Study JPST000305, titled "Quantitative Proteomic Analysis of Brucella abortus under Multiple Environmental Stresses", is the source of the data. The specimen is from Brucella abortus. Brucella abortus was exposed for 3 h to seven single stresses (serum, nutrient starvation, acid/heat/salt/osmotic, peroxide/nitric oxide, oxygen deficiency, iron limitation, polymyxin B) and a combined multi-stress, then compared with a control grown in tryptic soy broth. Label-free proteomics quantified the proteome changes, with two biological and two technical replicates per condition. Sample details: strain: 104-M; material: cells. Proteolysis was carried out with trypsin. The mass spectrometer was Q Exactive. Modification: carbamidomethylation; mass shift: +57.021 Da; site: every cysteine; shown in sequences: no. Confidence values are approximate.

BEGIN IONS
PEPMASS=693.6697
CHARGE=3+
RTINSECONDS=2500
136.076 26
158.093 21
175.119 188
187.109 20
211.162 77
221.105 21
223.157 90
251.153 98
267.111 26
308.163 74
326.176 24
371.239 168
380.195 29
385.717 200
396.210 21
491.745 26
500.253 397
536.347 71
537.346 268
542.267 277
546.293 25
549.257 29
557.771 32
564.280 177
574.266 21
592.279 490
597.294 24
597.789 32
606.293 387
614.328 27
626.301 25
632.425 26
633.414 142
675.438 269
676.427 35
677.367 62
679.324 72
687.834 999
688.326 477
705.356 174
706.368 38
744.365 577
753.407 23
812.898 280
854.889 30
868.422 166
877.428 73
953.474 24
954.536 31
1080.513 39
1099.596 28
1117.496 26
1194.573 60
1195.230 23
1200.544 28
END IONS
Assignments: y11(2+) at 687.834, y12(2+) at 744.365, b5 at 592.279, b6-NH3 at 688.326, y8(2+) at 500.253, y10(2+) at 606.293, y13(2+) at 812.898, y6(2+) at 385.717, y1 at 175.119, a5 at 564.280, b6 at 705.356, y3 at 371.239, b7 at 868.422, internal-HI at 251.153, internal-HI-CO at 223.157, b3-H2O at 308.163, y14(2+) at 877.428, a6 at 677.367, y10-NH3 at 1194.573, b9 at 1080.513, y9(2+) at 557.771, y10-NH3(2+) at 597.789, b14(2+) at 854.889, y9-NH3(2+) at 549.257, internal-LEH at 380.195, y5 at 614.328, y8-NH3(2+) at 491.745, immonium Y at 136.076, internal-EH at 267.111, y5-NH3 at 597.294, b3 at 326.176, y6-NH3 at 753.407, b5-H2O at 574.266, y1-NH3 at 158.093
Matches:
- [Gln->pyro-Glu]-QTLEHIYPDNDRNEPVR	0.99
Modified residues: cyclisation to pyroglutamate on the N-terminus
Chemical formula: C89H135N27O31
Mass error: +2.7 ppm
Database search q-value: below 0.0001
Protein: DNA-directed RNA polymerase subunit beta (rpoB, Q57CP8)
Residues: 1168-1184
Precursor neutral mass: 2077.987 Da
Residues whose order the peaks leave open: Q1-L3, N10-D11, N13-E14, P15-V16